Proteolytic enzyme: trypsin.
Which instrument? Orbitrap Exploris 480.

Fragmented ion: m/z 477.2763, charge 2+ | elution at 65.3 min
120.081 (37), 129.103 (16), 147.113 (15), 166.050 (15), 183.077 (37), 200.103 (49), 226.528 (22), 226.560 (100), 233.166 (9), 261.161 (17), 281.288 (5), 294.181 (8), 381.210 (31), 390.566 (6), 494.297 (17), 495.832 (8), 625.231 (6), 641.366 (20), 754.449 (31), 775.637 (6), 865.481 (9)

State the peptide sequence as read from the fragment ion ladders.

Precursor record: m/z 477.2763 | charge 2+ | neutral mass 952.538 Da.

y ions in order from the C-terminus, measured from water plus a proton (19.018):
y1 147.113: +128.095 = K
y2 294.181: +147.068 = F
y3 381.210: +87.029 = S
y4 494.297: +113.087 = L/I
y5 641.366: +147.069 = F
y6 754.449: +113.083 = L/I
MH+ minus the last y ion: 199.10 = a mass that would fit A + Q

Result: (199.10 Da)LFLSFK, incomplete where a mass is shown. Mass does not tell L from I, so L stands for either.

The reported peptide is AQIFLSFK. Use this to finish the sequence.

199.10 Da is AQ, whose residues add up to 199.096.
Whole peptide: calculated 952.538 Da, measured 952.538.

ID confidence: 99%
Peaks accounted for: 120.081: imm(F) | 129.103: y(1)-18 | 147.113: y(1) | 183.077: b(2)-17 | 200.103: b(2) | 233.166: internal IF-28 | 261.161: internal IF | 294.181: y(2) | 381.210: y(3) | 494.297: y(4) | 641.366: y(5) | 754.449: y(6) | 865.481: y(7)-17